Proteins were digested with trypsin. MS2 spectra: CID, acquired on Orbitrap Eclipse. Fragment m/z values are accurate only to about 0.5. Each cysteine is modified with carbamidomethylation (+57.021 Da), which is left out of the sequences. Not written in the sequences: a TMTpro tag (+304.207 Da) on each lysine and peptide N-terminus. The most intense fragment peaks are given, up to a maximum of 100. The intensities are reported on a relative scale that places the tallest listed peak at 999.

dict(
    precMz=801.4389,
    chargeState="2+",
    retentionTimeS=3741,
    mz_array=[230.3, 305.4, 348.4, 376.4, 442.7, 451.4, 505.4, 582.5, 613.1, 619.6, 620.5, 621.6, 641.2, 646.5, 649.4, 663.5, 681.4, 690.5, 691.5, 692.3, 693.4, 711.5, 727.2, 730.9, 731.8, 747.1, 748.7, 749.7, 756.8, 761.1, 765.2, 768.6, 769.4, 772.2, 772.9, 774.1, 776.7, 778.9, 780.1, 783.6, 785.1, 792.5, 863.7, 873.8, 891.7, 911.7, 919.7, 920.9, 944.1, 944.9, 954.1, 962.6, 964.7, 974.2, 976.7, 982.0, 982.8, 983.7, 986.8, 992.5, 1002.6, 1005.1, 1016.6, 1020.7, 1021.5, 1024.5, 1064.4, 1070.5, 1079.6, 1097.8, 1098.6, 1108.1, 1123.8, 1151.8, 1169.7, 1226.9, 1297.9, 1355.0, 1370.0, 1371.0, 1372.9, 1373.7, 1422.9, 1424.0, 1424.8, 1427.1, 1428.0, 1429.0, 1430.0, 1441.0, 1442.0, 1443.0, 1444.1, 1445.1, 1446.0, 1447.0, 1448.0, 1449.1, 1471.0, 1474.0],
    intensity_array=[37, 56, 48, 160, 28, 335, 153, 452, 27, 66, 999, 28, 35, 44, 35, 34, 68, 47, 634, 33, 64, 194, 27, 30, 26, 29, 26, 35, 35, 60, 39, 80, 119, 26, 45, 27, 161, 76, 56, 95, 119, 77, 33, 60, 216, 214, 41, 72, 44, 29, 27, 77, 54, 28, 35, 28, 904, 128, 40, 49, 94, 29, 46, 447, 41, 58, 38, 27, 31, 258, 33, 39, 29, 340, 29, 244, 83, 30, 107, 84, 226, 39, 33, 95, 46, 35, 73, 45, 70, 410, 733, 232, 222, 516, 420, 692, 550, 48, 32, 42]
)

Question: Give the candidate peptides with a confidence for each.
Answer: AEDALSEMK
Match confidence: 99%

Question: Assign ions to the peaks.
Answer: y1 at 451.4 | y2 at 582.5 | y3 at 711.5 | y5 at 911.7 | y6 at 982.8 | y7 at 1097.8 | y8 at 1226.9 | b1 at 376.4 | b2 at 505.4 | b3 at 620.5 | b4 at 691.5 | b6 at 891.7 | b7 at 1020.7 | b8 at 1151.8 | y6-H2O at 964.7 | y7-H2O at 1079.6 | b7-H2O at 1002.6 | a1 at 348.4 | a4 at 663.5 | a5 at 776.7 | a6 at 863.7 | a8 at 1123.8 | b3 isotope at 621.6 | b4 isotope at 692.3 | y6 isotope at 983.7 | b7 isotope at 1021.5

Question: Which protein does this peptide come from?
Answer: Ankycorbin (RAI14, Q9P0K7), residues 695 to 703.